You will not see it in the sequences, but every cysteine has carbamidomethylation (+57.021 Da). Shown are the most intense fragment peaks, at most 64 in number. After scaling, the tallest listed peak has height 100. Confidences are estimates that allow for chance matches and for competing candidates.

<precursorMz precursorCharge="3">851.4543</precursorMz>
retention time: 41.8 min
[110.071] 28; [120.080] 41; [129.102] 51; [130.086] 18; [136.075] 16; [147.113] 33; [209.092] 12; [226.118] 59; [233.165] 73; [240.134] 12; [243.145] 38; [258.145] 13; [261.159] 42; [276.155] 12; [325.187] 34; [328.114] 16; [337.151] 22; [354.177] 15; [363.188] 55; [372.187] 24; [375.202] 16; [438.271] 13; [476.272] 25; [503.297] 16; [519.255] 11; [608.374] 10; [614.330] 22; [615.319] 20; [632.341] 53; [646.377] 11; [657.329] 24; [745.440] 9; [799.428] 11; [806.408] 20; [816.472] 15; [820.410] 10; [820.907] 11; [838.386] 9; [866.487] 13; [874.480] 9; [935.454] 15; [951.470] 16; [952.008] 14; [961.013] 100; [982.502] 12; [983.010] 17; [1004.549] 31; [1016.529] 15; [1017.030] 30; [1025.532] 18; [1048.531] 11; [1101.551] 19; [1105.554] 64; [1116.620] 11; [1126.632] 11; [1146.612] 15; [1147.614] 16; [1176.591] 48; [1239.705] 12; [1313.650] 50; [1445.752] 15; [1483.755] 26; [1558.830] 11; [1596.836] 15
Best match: LFNKEPQVLGIHAGLECGLISEK - confident, 99%
Mods: only the fixed ones; Theoretical neutral mass: 2551.3468 Da; Bonds covered: 19 of 22; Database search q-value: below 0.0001; Order not shown by the fragments: L1-F2, P6-V8
Interpreted peaks:
147.113 → y1
276.155 → y2
363.188 → y3
476.272 → y4
646.377 → y6
806.408 → y7
935.454 → y8
1048.531 → y9
1105.554 → y10
1176.591 → y11
1313.650 → y12
657.329 → y12++
1483.755 → y14
1596.836 → y15
961.013 → y18++
1025.532 → y19++
1146.612 → y21++
261.159 → b2
375.202 → b3
503.297 → b4
632.341 → b5
1126.632 → b10
1239.705 → b11
982.502 → b18++
129.102 → y1-H2O
130.086 → y1-NH3
258.145 → y2-H2O
952.008 → y18-H2O++
1016.529 → y19-H2O++
1017.030 → y19-NH3++
614.330 → b5-H2O
615.319 → b5-NH3
233.165 → a2
226.118 → internal PQ
243.145 → internal NK
325.187 → internal PQV
354.177 → internal NKE-H2O
372.187 → internal NKE
438.271 → internal PQVL
519.255 → internal FNKE
608.374 → internal PQVLGI
110.071 → Imm-H
120.080 → Imm-F
983.010 → b18++ 13C

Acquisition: The biological material was derived from Prevotella intermedia ATCC 25611 = DSM 20706. Sample conditions: strain: ATCC 25611. The proteins underwent trypsin digestion. The measurements were made on Orbitrap Fusion Lumos.